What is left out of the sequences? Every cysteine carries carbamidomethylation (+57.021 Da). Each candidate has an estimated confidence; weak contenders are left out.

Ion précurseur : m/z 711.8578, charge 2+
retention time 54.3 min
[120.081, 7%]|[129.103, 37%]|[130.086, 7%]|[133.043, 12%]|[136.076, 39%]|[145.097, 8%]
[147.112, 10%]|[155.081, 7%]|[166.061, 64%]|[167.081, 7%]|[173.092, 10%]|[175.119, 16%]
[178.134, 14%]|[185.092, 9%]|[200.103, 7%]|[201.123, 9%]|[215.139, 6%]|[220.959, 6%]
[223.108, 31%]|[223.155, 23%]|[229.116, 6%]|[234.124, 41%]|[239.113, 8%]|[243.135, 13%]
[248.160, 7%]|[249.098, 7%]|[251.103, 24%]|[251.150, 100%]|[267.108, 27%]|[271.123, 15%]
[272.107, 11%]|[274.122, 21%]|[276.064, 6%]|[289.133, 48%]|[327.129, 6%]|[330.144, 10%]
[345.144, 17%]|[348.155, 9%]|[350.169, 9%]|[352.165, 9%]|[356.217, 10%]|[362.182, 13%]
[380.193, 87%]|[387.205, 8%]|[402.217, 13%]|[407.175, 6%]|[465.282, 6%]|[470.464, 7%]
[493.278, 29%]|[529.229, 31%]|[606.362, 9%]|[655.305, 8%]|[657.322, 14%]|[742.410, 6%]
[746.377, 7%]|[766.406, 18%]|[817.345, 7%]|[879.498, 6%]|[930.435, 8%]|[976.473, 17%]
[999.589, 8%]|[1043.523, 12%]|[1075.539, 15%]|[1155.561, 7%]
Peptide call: IHEIICKPSYY (prob. 0.99)
Modifications: only the fixed ones
Chemical formula: C66H99N15O18S
Calculated mass: 1421.7013 Da
Precursor mass error: -0.2 ppm
Intensity explained: 43%
Neutral mass: 1421.701 Da
Stretches of unproven order: P8-S9
Interpreted peaks: 133.043 is imm C(cam) | 136.076 is imm Y | 223.155 is a2 | 251.150 is b2 | 330.144 is int. PSY-H2O | 345.144 is y2 | 348.155 is int. PSY | 356.217 is int. EII | 362.182 is b3-H2O | 380.193 is b3 | 387.205 is int. IIC | 402.217 is int. ICK | 465.282 is a4 | 493.278 is b4 | 529.229 is y4 | 606.362 is b5 | 655.305 is y10^2 | 657.322 is y5 | 817.345 is y6 | 930.435 is y7 | 1043.523 is y8

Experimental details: Recorded for this sample: organism: Clostridium kluyveri-dominated enrichment culture; material: cell pellet; medium: mineral medium. Digestion enzyme: trypsin. The peptide ions were fragmented by HCD; the mass spectrometer was Q Exactive.